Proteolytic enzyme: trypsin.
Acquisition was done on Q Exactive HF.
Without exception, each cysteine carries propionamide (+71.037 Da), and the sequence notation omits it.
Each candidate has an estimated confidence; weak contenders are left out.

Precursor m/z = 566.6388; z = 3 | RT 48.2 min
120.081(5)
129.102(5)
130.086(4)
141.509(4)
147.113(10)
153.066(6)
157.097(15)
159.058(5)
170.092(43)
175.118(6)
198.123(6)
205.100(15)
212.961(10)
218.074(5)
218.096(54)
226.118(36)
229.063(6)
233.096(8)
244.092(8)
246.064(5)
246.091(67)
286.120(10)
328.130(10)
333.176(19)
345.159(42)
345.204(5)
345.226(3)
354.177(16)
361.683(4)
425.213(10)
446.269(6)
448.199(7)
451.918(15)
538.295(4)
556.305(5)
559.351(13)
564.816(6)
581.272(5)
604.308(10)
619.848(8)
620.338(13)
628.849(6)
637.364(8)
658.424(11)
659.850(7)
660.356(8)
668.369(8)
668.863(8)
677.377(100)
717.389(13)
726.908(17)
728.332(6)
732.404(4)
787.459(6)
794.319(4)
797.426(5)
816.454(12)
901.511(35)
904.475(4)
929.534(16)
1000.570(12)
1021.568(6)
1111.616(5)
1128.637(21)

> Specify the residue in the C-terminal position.
That is lysine (K).

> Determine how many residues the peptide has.
It contains 15 residues.

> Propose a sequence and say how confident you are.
{"NMVPQQALVVREGEK": "very strong"}

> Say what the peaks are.
- y1-H2O, 129.102
- y1-NH3, 130.086
- y1, 147.113
- PQ-CO internal, 198.123
- a2, 218.096
- PQ internal, 226.118
- b2-NH3, 229.063
- b2, 246.091
- b3-NH3, 328.130
- y3, 333.176
- b3, 345.159
- PQQ internal, 354.177
- PQQA internal, 425.213
- y12+++, 451.918
- PQQAL internal, 538.295
- y10-NH3++, 556.305
- y10++, 564.816
- y11-H2O++, 619.848
- y11-NH3++, 620.338
- y11++, 628.849
- PQQALV internal, 637.364
- y12-H2O++, 668.369
- y12-NH3++, 668.863
- y12++, 677.377
- y6, 717.389
- y13++, 726.908
- y7, 816.454
- y8, 929.534
- y9, 1000.570
- y10-NH3, 1111.616
- y10, 1128.637
Another precursor seems to contribute: TMNEVITGIR, 2+, precursor 567.30. Ions: y1 175.118, b2 233.096, y3 345.226, y4 446.269, y5 559.351, y6 658.424, y8 901.511